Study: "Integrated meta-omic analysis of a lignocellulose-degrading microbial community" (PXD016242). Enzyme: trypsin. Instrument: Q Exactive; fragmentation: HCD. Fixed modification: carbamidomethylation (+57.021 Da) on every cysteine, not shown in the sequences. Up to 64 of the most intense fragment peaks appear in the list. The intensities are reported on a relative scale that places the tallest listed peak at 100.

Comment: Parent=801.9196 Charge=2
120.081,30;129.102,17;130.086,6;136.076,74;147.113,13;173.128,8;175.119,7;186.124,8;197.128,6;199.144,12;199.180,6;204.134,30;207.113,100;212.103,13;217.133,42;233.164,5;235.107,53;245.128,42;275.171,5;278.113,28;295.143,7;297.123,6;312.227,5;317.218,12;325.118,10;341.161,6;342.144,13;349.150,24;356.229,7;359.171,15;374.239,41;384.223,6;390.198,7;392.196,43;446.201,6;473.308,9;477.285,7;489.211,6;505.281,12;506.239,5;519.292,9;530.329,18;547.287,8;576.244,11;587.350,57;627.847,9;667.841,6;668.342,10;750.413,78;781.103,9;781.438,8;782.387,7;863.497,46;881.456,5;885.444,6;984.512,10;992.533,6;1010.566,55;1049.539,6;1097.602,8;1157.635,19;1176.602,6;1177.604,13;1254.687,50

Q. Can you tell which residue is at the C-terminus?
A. K (lysine).

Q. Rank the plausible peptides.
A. {"AYNPFFIYGGVGLGK": "near certain"}

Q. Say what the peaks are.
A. 120.081 -> Imm-F; 129.102 -> y1-18; 130.086 -> y1-17; 136.076 -> Imm-Y; 147.113 -> y1; 186.124 -> y2-18; 204.134 -> y2; 207.113 -> a2; 212.103 -> int NP; 217.133 -> int PF-28; 235.107 -> b2; 245.128 -> int PF; 278.113 -> int YN; 295.143 -> int FF; 317.218 -> y3; 349.150 -> b3; 356.229 -> y4-18; 359.171 -> int NPF; 374.239 -> y4; 392.196 -> int PFF; 446.201 -> b4; 473.308 -> y5; 505.281 -> int PFFI; 506.239 -> int NPFF; 530.329 -> y6; 576.244 -> b5-17; 587.350 -> y7; 627.847 -> y12(2+); 668.342 -> int PFFIY; 750.413 -> y8; 863.497 -> y9; 1010.566 -> y10; 1157.635 -> y11; 1254.687 -> y12

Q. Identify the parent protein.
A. Chromosomal replication initiator protein DnaA (dnaA, F4LR73, Tepidanaerobacter acetatoxydans), residues 148 to 162.

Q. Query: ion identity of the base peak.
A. The ion a2 gives the peak at m/z 207.113; it corresponds to the first 2 residues (AY), charge 1+, minus CO.

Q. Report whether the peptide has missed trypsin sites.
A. Missed cleavages: none.